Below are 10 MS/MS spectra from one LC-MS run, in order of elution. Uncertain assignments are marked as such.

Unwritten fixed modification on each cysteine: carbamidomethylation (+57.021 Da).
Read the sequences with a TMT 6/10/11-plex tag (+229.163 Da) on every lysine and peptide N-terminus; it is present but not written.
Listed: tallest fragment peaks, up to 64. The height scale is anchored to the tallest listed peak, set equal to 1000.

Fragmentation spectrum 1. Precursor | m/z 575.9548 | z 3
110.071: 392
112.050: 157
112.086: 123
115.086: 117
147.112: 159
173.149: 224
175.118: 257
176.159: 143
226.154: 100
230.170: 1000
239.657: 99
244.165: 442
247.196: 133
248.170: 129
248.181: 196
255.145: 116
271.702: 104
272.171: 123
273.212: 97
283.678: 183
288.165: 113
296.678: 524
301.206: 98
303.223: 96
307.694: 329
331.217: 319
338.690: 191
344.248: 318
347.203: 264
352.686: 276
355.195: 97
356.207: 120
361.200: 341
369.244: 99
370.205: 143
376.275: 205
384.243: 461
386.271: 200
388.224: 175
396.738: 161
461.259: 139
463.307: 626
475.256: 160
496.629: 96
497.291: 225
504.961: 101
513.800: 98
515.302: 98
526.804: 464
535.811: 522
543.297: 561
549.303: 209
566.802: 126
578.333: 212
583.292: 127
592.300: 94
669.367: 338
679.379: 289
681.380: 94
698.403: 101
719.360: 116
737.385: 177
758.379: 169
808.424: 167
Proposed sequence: RHS(+79.97)EVETDSK (highly likely)
Modified residues: phosphorylation on S3; Source protein: Cell growth-regulating nucleolar protein (LYAR, Q9NX58)
Interpreted peaks: imm(H) at 110.071; imm(R-NH3) at 112.086; tag ion at 230.170; b3-H3PO4^2 at 296.678; b4-H3PO4^2 at 361.200; y1 at 376.275; b1 at 386.271; y2 at 463.307; b6-H3PO4^2 at 475.256; precursor-H3PO4^3 at 543.297; y3 at 578.333; b8-H3PO4^2 at 583.292; y4 at 679.379; y5 at 808.424

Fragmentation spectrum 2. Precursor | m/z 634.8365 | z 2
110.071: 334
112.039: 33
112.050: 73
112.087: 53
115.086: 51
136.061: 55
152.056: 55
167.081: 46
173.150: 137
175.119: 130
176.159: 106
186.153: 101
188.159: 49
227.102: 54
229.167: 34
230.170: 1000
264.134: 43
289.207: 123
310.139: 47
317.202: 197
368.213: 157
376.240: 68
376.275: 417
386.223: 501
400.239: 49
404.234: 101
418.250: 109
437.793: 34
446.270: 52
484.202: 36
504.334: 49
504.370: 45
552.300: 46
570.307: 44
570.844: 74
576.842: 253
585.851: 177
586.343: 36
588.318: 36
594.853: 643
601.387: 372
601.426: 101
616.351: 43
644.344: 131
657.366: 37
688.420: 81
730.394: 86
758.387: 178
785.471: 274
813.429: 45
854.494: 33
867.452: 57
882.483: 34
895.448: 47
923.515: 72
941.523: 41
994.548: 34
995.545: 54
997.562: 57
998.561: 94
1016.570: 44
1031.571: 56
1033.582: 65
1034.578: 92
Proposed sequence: SS(+79.97)PSPQK (almost certain)
Modified residues: phosphorylation on S2
Interpreted peaks: tag ion at 230.170; a1 at 289.207; b1 at 317.202; y1 at 376.275; b2-H3PO4 at 386.223; b2 at 484.202; y2 at 504.334; b4-H3PO4 at 570.307; precursor-H3PO4^2 at 585.851; y3 at 601.387; y4 at 688.420; y5 at 785.471; y6-H3PO4 at 854.494

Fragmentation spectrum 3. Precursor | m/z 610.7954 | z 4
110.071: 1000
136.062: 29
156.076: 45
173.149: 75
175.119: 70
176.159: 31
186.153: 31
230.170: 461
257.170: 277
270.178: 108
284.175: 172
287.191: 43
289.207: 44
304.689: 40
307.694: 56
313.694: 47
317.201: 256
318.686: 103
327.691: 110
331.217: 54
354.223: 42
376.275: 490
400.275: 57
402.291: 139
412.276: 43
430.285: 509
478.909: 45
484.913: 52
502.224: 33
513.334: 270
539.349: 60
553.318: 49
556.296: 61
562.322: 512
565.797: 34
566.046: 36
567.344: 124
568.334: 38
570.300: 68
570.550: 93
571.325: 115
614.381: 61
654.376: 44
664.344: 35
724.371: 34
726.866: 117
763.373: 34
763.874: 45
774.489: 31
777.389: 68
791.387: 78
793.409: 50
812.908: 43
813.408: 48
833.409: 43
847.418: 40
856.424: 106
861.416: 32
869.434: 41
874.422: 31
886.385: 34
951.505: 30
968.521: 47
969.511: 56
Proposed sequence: SLHSVSEERT(+79.97)DEM(+15.99)THK (about even) / SLHSVS(+79.97)EERTDEM(+15.99)THK (less likely) / SLHS(+79.97)VSEERTDEM(+15.99)THK (less likely)
These differ only in where the modification sits.
Source protein: Protein ELYS (AHCTF1, Q8WYP5)
Interpreted peaks under the best match: imm(H) at 110.071; tag ion at 230.170; y2^2 at 257.170; b3^2 at 284.175; a1 at 289.207; y3^2 at 307.694; b1 at 317.201; b4-H2O^2 at 318.686; b4^2 at 327.691; y1 at 376.275; a2 at 402.291; b2-H2O at 412.276; b2 at 430.285; int SEER at 502.224; y2 at 513.334; a3 at 539.349; b3 at 567.344; y3 at 614.381; b4 at 654.376; b11-H3PO4^2 at 726.866; b12-H3PO4^2 at 791.387; b7-H2O at 951.505; b7 at 969.511

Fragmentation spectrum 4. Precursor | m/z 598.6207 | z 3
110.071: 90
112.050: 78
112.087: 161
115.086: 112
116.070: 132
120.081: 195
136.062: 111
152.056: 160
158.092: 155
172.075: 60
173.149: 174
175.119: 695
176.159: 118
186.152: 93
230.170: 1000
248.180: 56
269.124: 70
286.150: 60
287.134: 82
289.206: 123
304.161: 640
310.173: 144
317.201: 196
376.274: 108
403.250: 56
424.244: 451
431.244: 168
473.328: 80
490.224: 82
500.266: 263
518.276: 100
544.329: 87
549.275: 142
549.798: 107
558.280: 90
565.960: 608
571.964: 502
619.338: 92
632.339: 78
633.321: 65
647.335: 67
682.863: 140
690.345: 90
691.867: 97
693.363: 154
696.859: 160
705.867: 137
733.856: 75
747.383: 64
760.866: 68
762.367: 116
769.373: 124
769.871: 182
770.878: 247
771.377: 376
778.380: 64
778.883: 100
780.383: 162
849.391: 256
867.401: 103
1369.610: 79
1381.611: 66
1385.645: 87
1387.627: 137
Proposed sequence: SNSFS(+79.97)DKGEER (highly likely) / SNS(+79.97)FSDKGEER (less likely)
These differ only in where the modification sits.
Modified residues: phosphorylation on S5; Source protein: Cytoplasmic dynein 2 intermediate chain 1 (DYNC2I1, Q8WVS4)
Interpreted peaks under the best match: imm(R-NH3) at 112.087; imm(F) at 120.081; y1-NH3 at 158.092; y1 at 175.119; tag ion at 230.170; y2-H2O at 286.150; y2-NH3 at 287.134; a1 at 289.206; y2 at 304.161; b1 at 317.201; a2 at 403.250; y5^2 at 424.244; b2 at 431.244; y4 at 490.224; b3-H2O at 500.266; b3 at 518.276; int KGE at 544.329; precursor-H3PO4^3 at 565.960; b8-H3PO4^2 at 632.339; y9-H3PO4^2 at 633.321; b4-H2O at 647.335; y10-H3PO4^2 at 690.345; b9-H3PO4^2 at 696.859; b6-H3PO4 at 849.391

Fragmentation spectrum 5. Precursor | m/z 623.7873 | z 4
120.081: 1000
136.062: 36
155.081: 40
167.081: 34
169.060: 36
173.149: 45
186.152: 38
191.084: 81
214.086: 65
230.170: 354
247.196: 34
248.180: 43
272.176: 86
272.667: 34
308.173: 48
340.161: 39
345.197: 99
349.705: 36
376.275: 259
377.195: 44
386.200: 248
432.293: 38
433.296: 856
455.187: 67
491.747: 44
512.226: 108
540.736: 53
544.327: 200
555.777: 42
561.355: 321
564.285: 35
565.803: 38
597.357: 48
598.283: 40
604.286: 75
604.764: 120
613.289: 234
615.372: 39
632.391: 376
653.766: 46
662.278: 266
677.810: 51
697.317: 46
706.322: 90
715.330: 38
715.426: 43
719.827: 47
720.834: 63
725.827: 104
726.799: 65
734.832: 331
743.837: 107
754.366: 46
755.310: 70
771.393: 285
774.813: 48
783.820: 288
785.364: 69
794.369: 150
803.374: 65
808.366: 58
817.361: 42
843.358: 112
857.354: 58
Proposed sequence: DGGRSS(+79.97)PGGQDEGGFM(+15.99)AQGK (more likely than not) / DGGRS(+79.97)SPGGQDEGGFM(+15.99)AQGK (less likely)
These differ only in where the modification sits.
Source protein: Paxillin (PXN, P49023)
Interpreted peaks under the best match: imm(F) at 120.081; int PG at 155.081; tag ion at 230.170; y3-NH3^2 at 272.667; b4^2 at 308.173; int PGGQ at 340.161; b1 at 345.197; y1 at 376.275; b6-H3PO4^2 at 386.200; y2 at 433.296; int PGGQD at 455.187; b9-H3PO4^2 at 491.747; b8^2 at 512.226; b9^2 at 540.736; y3-NH3 at 544.327; b10-H3PO4^2 at 555.777; y3 at 561.355; b10^2 at 604.764; b11-H3PO4^2 at 613.289; y4 at 632.391; b11-NH3^2 at 653.766; b11^2 at 662.278; b12-H3PO4^2 at 677.810; b13-H3PO4^2 at 706.322; y5-CH4SO at 715.426; b12^2 at 726.799; b14-H3PO4^2 at 734.832; b13^2 at 755.310; b6-H3PO4 at 771.393; b14-H2O^2 at 774.813; b14^2 at 783.820; y14-H2O^2 at 803.374; b15-H3PO4^2 at 808.366; b15^2 at 857.354

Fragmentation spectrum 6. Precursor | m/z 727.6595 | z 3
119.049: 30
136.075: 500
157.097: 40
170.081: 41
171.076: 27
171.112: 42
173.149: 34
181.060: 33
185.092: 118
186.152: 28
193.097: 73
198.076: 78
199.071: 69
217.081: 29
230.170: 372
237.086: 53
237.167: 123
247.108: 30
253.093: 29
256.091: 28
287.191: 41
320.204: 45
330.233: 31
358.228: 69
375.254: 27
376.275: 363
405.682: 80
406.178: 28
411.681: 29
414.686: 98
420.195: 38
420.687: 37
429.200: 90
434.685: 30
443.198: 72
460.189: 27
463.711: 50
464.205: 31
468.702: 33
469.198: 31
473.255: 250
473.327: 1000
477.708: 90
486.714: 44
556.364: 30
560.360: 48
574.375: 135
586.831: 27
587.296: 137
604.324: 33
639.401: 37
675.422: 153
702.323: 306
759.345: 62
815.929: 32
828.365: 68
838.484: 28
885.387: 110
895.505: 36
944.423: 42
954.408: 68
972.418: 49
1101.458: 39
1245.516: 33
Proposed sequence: GADNDGS(+79.97)GSESGYTTPK (highly likely)
Modified residues: phosphorylation on S7; Source protein: FMR1-interacting protein NUFIP2 (NUFIP2, Q7Z417)
Interpreted peaks: imm(Y) at 136.075; int SE-H2O at 199.071; int SE at 217.081; tag ion at 230.170; y2^2 at 237.167; b1 at 287.191; a2 at 330.233; b2 at 358.228; y1 at 376.275; b3 at 473.255; y2 at 473.327; y3-H2O at 556.364; y3 at 574.375; b4 at 587.296; y4 at 675.422; b5 at 702.323; b6 at 759.345; b7-H3PO4 at 828.365; y5 at 838.484; b8-H3PO4 at 885.387; y6 at 895.505; b9-H3PO4 at 972.418; b10-H3PO4 at 1101.458; b12-H3PO4 at 1245.516

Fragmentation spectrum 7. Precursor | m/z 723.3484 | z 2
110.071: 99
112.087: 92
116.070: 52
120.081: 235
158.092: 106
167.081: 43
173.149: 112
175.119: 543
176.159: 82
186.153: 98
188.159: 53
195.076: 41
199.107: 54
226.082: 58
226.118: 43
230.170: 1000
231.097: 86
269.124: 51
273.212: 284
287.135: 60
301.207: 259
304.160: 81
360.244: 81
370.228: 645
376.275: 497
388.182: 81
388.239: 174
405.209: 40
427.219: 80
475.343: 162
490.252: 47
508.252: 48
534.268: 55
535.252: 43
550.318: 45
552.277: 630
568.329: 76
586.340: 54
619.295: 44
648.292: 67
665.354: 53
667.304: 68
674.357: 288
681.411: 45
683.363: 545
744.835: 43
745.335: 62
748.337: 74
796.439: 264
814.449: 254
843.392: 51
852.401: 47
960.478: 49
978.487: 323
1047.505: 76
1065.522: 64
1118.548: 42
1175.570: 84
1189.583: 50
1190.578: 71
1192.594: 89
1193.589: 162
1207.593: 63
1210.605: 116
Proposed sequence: AS(+79.97)PTLDFTER (almost certain)
Modified residues: phosphorylation on S2; Source protein: Synaptojanin-1 (SYNJ1, O43426)
Interpreted peaks: imm(R-NH3) at 112.087; imm(F) at 120.081; y1-NH3 at 158.092; y1 at 175.119; int PT at 199.107; tag ion at 230.170; int TE at 231.097; a1 at 273.212; y2-NH3 at 287.135; b1 at 301.207; y2 at 304.160; b2-H3PO4 at 370.228; y3-NH3 at 388.182; y3 at 405.209; int PTLD at 427.219; y4-H2O at 534.268; y4-NH3 at 535.252; y4 at 552.277; b4-H3PO4 at 568.329; b4-H2O at 648.292; y5 at 667.304; precursor-H3PO4^2 at 674.357; b5-H3PO4 at 681.411; b6-H3PO4 at 796.439; y8-H2O at 960.478; y8 at 978.487; y9-H3PO4 at 1047.505

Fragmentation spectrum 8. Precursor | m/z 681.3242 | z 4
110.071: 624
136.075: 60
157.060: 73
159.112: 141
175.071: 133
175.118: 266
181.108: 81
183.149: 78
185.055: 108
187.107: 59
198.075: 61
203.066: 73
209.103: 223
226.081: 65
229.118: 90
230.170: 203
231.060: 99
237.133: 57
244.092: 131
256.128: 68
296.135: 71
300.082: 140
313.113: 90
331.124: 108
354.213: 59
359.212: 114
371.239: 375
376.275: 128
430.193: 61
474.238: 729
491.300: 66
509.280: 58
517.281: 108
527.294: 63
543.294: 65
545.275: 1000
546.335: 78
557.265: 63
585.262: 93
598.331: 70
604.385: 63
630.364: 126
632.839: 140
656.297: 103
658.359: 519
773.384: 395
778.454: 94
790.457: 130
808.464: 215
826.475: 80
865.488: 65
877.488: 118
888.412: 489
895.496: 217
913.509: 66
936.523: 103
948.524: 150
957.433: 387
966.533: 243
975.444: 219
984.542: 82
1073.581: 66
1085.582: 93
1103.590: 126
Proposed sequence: EDALDDSVSSSSVHAS(+79.97)PLASSPVR (more likely than not) / EDALDDSVSSSSVHASPLASS(+79.97)PVR (less likely) / EDALDDSVSSSSVHASPLAS(+79.97)SPVR (less likely)
These differ only in where the modification sits.
Interpreted peaks under the best match: imm(H) at 110.071; int SS-H2O at 157.060; int SV-CO at 159.112; int SS at 175.071; y1 at 175.118; int HA-CO at 181.108; int DS-H2O at 185.055; int SV at 187.107; int DS at 203.066; int HA at 209.103; int LD at 229.118; tag ion at 230.170; int DD at 231.060; int VH at 237.133; y3-NH3 at 354.213; b1 at 359.212; y3 at 371.239; b2 at 474.238; a3 at 517.281; y5-H2O at 527.294; b3 at 545.275; y6-H2O at 598.331; a4 at 630.364; b4 at 658.359; b5 at 773.384; y8-H2O at 808.464; y8 at 826.475; b6 at 888.412; y9-H3PO4 at 895.496; b7-H2O at 957.433; y10-H3PO4 at 966.533; b7 at 975.444; y11-H3PO4 at 1103.590

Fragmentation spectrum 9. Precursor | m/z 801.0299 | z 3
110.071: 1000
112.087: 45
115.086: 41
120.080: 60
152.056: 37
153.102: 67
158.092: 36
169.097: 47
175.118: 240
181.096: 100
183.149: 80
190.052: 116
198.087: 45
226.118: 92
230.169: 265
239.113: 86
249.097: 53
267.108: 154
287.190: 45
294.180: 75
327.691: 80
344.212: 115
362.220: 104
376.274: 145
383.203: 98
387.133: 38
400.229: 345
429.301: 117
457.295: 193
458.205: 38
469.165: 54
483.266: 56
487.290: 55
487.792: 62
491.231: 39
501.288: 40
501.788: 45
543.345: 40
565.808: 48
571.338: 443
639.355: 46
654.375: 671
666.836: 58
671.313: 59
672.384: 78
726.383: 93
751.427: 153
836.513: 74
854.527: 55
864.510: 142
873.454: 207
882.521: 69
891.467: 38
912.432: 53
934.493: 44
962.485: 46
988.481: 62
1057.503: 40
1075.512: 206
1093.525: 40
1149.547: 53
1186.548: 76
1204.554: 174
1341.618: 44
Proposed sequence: GGLNT(+79.97)PLHESDFSGVT(+79.97)PQR (almost certain)
Modified residues: phosphorylation on T5 and phosphorylation on T16; Source protein: Cell division cycle 5-like protein (CDC5L, Q99459)
Interpreted peaks: imm(H) at 110.071; imm(R-NH3) at 112.087; imm(F) at 120.080; y1-NH3 at 158.092; y1 at 175.118; int PQ at 226.118; tag ion at 230.169; int HE-CO at 239.113; int HE-H2O at 249.097; int HE at 267.108; b1 at 287.190; b2 at 344.212; y3-NH3 at 383.203; y3 at 400.229; a3 at 429.301; b3 at 457.295; int HESD at 469.165; y4-H3PO4 at 483.266; b8-H3PO4^2 at 501.288; b8-H3PO4^2 13C at 501.788; a4 at 543.345; b9-H3PO4^2 at 565.808; b4 at 571.338; y6-H3PO4 at 639.355; b5-H3PO4 at 654.375; b11-H3PO4^2 at 666.836; y12-H3PO4^2 at 671.313; y7-H3PO4 at 726.383; b6-H3PO4 at 751.427; b7-H3PO4 at 864.510; y8-H3PO4 at 873.454; a7 at 934.493; b7 at 962.485; y9-H3PO4 at 988.481; y10-H3PO4 at 1075.512; y11-H3PO4 at 1204.554; y12-H3PO4 at 1341.618

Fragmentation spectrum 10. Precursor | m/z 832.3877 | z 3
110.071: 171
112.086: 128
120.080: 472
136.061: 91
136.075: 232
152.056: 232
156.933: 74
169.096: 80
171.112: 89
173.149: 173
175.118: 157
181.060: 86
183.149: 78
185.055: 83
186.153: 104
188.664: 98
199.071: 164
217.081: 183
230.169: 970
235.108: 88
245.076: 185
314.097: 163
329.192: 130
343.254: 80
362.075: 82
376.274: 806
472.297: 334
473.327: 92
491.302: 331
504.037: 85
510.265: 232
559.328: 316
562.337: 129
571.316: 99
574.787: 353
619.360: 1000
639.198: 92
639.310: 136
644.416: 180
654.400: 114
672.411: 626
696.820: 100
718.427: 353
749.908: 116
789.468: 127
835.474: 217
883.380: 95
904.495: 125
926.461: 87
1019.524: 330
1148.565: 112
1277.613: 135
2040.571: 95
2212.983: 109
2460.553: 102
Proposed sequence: LESLYS(+79.97)DEEDESAVGADK (almost certain)
Modified residues: phosphorylation on S6; Source protein: Solute carrier family 12 member 4 (SLC12A4, Q9UP95)
Interpreted peaks: imm(Y) at 136.075; int AV at 171.112; int ES-H2O at 199.071; int ES at 217.081; tag ion at 230.169; int DE at 245.076; b1 at 343.254; y1 at 376.274; b2 at 472.297; y2 at 491.302; b3 at 559.328; y3 at 562.337; y4 at 619.360; a4 at 644.416; b4-H2O at 654.400; b4 at 672.411; y5 at 718.427; y6 at 789.468; b5 at 835.474; b6-H3PO4 at 904.495; b7-H3PO4 at 1019.524; b8-H3PO4 at 1148.565; b9-H3PO4 at 1277.613

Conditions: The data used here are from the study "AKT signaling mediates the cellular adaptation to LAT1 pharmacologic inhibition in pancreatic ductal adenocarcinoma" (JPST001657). Derived from Homo sapiens. The digestion used trypsin. MS used: Q Exactive.